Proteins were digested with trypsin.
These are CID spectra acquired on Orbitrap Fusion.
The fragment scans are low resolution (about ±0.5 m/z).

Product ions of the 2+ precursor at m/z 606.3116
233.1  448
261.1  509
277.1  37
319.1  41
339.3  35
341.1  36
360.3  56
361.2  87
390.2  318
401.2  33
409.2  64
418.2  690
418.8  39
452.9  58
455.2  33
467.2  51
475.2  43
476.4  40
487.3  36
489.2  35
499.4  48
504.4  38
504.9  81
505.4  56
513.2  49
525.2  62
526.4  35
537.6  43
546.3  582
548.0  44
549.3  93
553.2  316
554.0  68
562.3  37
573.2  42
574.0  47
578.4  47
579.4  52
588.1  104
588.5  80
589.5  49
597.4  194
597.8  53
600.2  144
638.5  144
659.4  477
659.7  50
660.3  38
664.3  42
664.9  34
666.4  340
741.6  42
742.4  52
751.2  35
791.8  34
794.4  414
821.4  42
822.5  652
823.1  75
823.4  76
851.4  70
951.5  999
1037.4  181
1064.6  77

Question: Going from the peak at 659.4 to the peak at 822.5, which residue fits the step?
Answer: Gap: 163.1 | Match: tyrosine (Y) | Residue mass: 163.1

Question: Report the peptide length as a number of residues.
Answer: Residue count: 9.

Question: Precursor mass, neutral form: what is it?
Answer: In daltons, 1210.609, from (m/z − 1.00728) × 2.

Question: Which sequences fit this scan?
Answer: {"IM[+15.9949]EYIRSQR": "99%"}

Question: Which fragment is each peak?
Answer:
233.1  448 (a2)
261.1  509 (b2)
277.1  37 (?)
319.1  41 (?)
339.3  35 (?)
341.1  36 (?)
360.3  56 (?)
361.2  87 (?)
390.2  318 (y3 or b3)
401.2  33 (?)
409.2  64 (?)
418.2  690 (?)
418.8  39 (?)
452.9  58 (?)
455.2  33 (?)
467.2  51 (?)
475.2  43 (?)
476.4  40 (?)
487.3  36 (?)
489.2  35 (?)
499.4  48 (?)
504.4  38 (?)
504.9  81 (?)
505.4  56 (?)
513.2  49 (?)
525.2  62 (a4)
526.4  35 (?)
537.6  43 (?)
546.3  582 (y4)
548.0  44 (?)
549.3  93 (?)
553.2  316 (b4)
554.0  68 (?)
562.3  37 (?)
573.2  42 (?)
574.0  47 (?)
578.4  47 (?)
579.4  52 (?)
588.1  104 (?)
588.5  80 (?)
589.5  49 (?)
597.4  194 (precursor-H2O^2+)
597.8  53 (?)
600.2  144 (?)
638.5  144 (?)
659.4  477 (y5)
659.7  50 (?)
660.3  38 (?)
664.3  42 (?)
664.9  34 (?)
666.4  340 (b5)
741.6  42 (?)
742.4  52 (?)
751.2  35 (?)
791.8  34 (?)
794.4  414 (?)
821.4  42 (?)
822.5  652 (y6)
823.1  75 (?)
823.4  76 (?)
851.4  70 (?)
951.5  999 (y7)
1037.4  181 (b8)
1064.6  77 (?)